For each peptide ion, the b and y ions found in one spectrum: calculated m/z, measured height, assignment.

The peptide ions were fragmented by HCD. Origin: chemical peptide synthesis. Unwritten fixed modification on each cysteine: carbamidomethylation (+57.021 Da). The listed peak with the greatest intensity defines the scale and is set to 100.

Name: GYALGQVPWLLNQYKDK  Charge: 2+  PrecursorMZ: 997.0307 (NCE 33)
147.113,2% y1+
221.092,25% b2+
262.140,6% y2+
292.129,55% b3+
390.235,6% y3+
405.213,12% b4+
462.235,6% b5+
553.298,7% y4+
590.293,10% b6+
604.327,2% y9++
652.854,10% y10++
681.357,7% y5+
689.362,11% b7+
702.388,2% y11++
786.414,1% b8+
794.928,2% y13++
795.400,19% y6+
851.470,2% y14++
886.988,1% y15++
908.484,16% y7+
1021.568,11% y8+
1085.578,1% b10+
1207.647,5% y9+
1304.700,100% y10+
1403.768,11% y11+
1531.827,1% y12+
1588.848,6% y13+
1701.932,1% y14+

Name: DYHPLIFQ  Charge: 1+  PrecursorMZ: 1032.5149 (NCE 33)
147.076,8% y1+
294.145,15% y2+
407.229,3% y3+
416.156,100% b3+
513.209,13% b4+
520.313,1% y4+
617.366,28% y5+
626.293,42% b5+
739.377,26% b6+
754.425,4% y6+
886.446,6% b7+
917.488,1% y7+

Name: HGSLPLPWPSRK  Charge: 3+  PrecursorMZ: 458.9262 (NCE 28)
147.113,3% y1+
195.088,2% b2+
244.153,8% y4++
246.632,30% b5++
282.120,2% b3+
303.174,3% b6++
337.193,2% y5++
351.700,10% b7++
385.719,35% y6++
390.246,3% y3+
395.204,75% b4+
444.740,2% b8++
487.299,100% y4+
490.787,1% y8++
492.257,6% b5+
605.341,79% b6+
619.356,2% y11++
673.378,20% y5+
702.393,1% b7+
770.431,60% y6+
883.515,2% y7+
888.473,2% b8+

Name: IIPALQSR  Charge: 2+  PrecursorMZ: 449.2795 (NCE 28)
175.119,1% y1+
227.175,9% b2+
262.151,1% y2+
336.195,100% y6++
390.210,3% y3+
392.737,1% y7++
503.294,13% y4+
574.331,12% y5+
671.383,65% y6+
784.468,1% y7+

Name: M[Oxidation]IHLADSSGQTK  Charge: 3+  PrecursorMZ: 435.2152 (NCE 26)
147.113,11% y1+
217.124,1% y4++
248.160,26% y2+
256.138,6% b4++
260.640,13% y5++
291.657,5% b5++
304.156,10% y6++
349.171,15% b6++
376.219,4% y3+
392.687,7% b7++
398.186,32% b3+
433.241,100% y4+
511.270,22% b4+
520.273,85% y5+
522.259,11% y10++
578.801,4% y11++
582.307,12% b5+
607.305,59% y6+
697.334,32% b6+
722.332,49% y7+
784.366,10% b7+
793.369,10% y8+
906.453,4% y9+

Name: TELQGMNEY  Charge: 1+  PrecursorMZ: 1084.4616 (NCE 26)
231.098,45% b2+
311.124,7% y2+
344.182,33% b3+
425.167,18% y3+
472.240,39% b4+
529.262,39% b5+
556.207,9% y4+
613.229,28% y5+
660.302,50% b6+
741.287,47% y6+
774.345,32% b7+
854.371,60% y7+
903.388,100% b8+

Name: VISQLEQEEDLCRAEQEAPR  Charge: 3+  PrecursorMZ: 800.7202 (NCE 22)
213.160,6% b2+
300.192,1% b3+
428.250,2% b4+
541.334,1% b5+
737.341,2% y12++
800.390,100% y7+
800.885,48% b13++
801.862,2% y13++
865.892,5% y14++
930.413,11% y15++
986.955,9% y16++
1050.984,2% y17++
1094.500,22% y18++
1116.521,4% y9+

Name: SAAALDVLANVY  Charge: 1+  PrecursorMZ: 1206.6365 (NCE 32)
159.076,10% b2+
182.081,3% y1+
230.114,49% b3+
281.150,4% y2+
301.151,71% b4+
395.193,3% y3+
414.235,42% b5+
466.230,5% y4+
529.262,100% b6+
628.330,89% b7+
741.414,29% b8+
793.409,2% y7+
812.451,20% b9+
926.494,4% b10+
1025.563,15% b11+

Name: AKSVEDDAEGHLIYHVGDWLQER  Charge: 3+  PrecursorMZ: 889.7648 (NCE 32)
175.119,31% y1+
200.139,67% b2+
287.171,21% b3+
304.162,7% y2+
386.240,6% b4+
432.220,8% y3+
515.282,4% b5+
545.304,11% y4+
626.794,24% b12++
630.309,8% b6+
651.815,10% y10++
683.336,8% b13++
708.357,6% y11++
731.383,92% y5+
745.336,5% b7+
764.899,14% y12++
816.373,5% b8+
833.428,22% y13++
846.410,14% y6+
861.939,19% y14++
903.432,100% y7+
926.460,8% y15++
945.416,5% b9+
961.979,21% y16++
968.955,3% b18++
1002.500,69% y8+
1019.492,19% y17++
1077.006,27% y18++
1139.559,69% y9+
1141.527,46% y19++
1182.566,4% b21++
1191.062,16% y20++
1234.578,49% y21++
1302.623,77% y10+
1365.664,9% b13+
1415.707,40% y11+
1528.791,20% y12+
1722.871,5% y14+

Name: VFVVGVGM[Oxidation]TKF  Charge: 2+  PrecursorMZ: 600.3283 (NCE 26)
166.086,4% y1+
247.144,95% b2+
294.181,3% y2+
346.213,67% b3+
378.191,1% y7++
395.229,3% y3+
427.726,3% y8++
445.281,12% b4+
477.260,10% y9++
502.302,13% b5+
517.789,1% b10++
542.264,3% y4+
550.794,3% y10++
599.286,28% y5+
601.371,8% b6+
658.392,1% b7+
698.354,14% y6+
755.376,100% y7+
805.428,1% b8+
854.444,79% y8+
906.475,2% b9+
953.512,67% y9+
1034.570,2% b10+
1100.581,8% y10+